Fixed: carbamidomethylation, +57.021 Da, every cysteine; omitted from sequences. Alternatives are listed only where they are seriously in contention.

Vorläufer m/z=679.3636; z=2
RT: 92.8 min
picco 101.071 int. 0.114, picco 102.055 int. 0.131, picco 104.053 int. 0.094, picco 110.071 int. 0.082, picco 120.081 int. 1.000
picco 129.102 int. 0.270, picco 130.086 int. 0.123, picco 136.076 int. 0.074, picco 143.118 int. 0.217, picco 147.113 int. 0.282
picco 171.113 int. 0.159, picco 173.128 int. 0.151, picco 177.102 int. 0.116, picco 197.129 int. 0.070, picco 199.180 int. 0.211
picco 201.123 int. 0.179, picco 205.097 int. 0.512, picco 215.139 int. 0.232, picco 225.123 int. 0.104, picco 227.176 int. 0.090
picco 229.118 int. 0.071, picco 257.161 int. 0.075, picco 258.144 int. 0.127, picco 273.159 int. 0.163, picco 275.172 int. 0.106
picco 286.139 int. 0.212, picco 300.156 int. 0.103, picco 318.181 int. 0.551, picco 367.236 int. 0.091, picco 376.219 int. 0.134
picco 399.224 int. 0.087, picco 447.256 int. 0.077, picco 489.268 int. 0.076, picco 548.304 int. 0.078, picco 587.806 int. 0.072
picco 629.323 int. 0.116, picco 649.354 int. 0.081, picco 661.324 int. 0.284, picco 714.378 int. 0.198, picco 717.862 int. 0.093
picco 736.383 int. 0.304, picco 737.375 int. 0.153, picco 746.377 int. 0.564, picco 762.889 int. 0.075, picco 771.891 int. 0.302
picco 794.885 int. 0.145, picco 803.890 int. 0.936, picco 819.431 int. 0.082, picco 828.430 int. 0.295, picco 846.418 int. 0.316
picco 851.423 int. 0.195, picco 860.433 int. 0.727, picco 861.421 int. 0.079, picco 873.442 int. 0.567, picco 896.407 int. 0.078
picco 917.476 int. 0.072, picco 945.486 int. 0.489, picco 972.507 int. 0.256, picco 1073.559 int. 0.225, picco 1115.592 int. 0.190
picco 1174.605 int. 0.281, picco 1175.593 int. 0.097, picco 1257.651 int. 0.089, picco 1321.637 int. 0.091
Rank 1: ELGLVDELGGLDK (prob. 90%); or ELGLVDELGGIDK (prob. 10%)
The sequence fits with Ile and with Leu.
Formula: C59H100N14O22 | Monoisotopic mass: 1356.7137 Da | Intensity explained: 17% | Cleavages seen: 6 of 12 | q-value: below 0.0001 | Measured neutral mass: 1356.713 Da | Residues the ladder does not order: E1-L2, D6-L8, G9-D12
What each peak is (first sequence):
picco 101.071 int. 0.114 = unassigned, picco 102.055 int. 0.131 = a1, picco 104.053 int. 0.094 = unassigned, picco 110.071 int. 0.082 = unassigned, picco 120.081 int. 1.000 = unassigned
picco 129.102 int. 0.270 = y1-H2O, picco 130.086 int. 0.123 = y1-NH3, picco 136.076 int. 0.074 = unassigned, picco 143.118 int. 0.217 = unassigned, picco 147.113 int. 0.282 = y1
picco 171.113 int. 0.159 = unassigned, picco 173.128 int. 0.151 = unassigned, picco 177.102 int. 0.116 = unassigned, picco 197.129 int. 0.070 = unassigned, picco 199.180 int. 0.211 = unassigned
picco 201.123 int. 0.179 = unassigned, picco 205.097 int. 0.512 = unassigned, picco 215.139 int. 0.232 = a2, picco 225.123 int. 0.104 = b2-H2O, picco 227.176 int. 0.090 = unassigned
picco 229.118 int. 0.071 = unassigned, picco 257.161 int. 0.075 = unassigned, picco 258.144 int. 0.127 = unassigned, picco 273.159 int. 0.163 = unassigned, picco 275.172 int. 0.106 = unassigned
picco 286.139 int. 0.212 = unassigned, picco 300.156 int. 0.103 = b3, picco 318.181 int. 0.551 = unassigned, picco 367.236 int. 0.091 = unassigned, picco 376.219 int. 0.134 = unassigned
picco 399.224 int. 0.087 = unassigned, picco 447.256 int. 0.077 = unassigned, picco 489.268 int. 0.076 = y5, picco 548.304 int. 0.078 = unassigned, picco 587.806 int. 0.072 = unassigned
picco 629.323 int. 0.116 = unassigned, picco 649.354 int. 0.081 = unassigned, picco 661.324 int. 0.284 = unassigned, picco 714.378 int. 0.198 = unassigned, picco 717.862 int. 0.093 = unassigned
picco 736.383 int. 0.304 = unassigned, picco 737.375 int. 0.153 = unassigned, picco 746.377 int. 0.564 = unassigned, picco 762.889 int. 0.075 = unassigned, picco 771.891 int. 0.302 = unassigned
picco 794.885 int. 0.145 = unassigned, picco 803.890 int. 0.936 = unassigned, picco 819.431 int. 0.082 = unassigned, picco 828.430 int. 0.295 = unassigned, picco 846.418 int. 0.316 = y8
picco 851.423 int. 0.195 = unassigned, picco 860.433 int. 0.727 = unassigned, picco 861.421 int. 0.079 = unassigned, picco 873.442 int. 0.567 = unassigned, picco 896.407 int. 0.078 = unassigned
picco 917.476 int. 0.072 = unassigned, picco 945.486 int. 0.489 = y9, picco 972.507 int. 0.256 = unassigned, picco 1073.559 int. 0.225 = unassigned, picco 1115.592 int. 0.190 = y11
picco 1174.605 int. 0.281 = unassigned, picco 1175.593 int. 0.097 = unassigned, picco 1257.651 int. 0.089 = unassigned, picco 1321.637 int. 0.091 = unassigned
Likely co-fragmented peptide: FGILDGLM(ox)TTVHSTTATQK [z=3] - 205.097 -> b2, 275.172 -> y2, 318.181 -> b3, 376.219 -> y3, 447.256 -> y4, 548.304 -> y5, 649.354 -> y6, 736.383 -> y7, 873.442 -> y8, 972.507 -> y9, 1073.559 -> y10, 1174.605 -> y11, 1321.637 -> y12

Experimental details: The study asks how gut Bacteroides and Parabacteroides hosts adapt to persistent phage infection (crAss-like and other phages), allowing phage and host to coexist. Four phage-host pairs were serially co-cultured with phage, or without phage as controls, for 5 days in FAB medium, with 4 biological replicates each. Cell pellets and culture supernatants were collected at mid-log phase on day 5 for proteomics. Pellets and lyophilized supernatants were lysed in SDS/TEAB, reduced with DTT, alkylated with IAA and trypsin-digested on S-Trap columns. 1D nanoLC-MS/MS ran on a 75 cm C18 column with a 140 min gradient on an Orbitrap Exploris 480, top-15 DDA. Enzymatic digestion was performed using trypsin. Instrument = Orbitrap Exploris 480; fragmentation = HCD.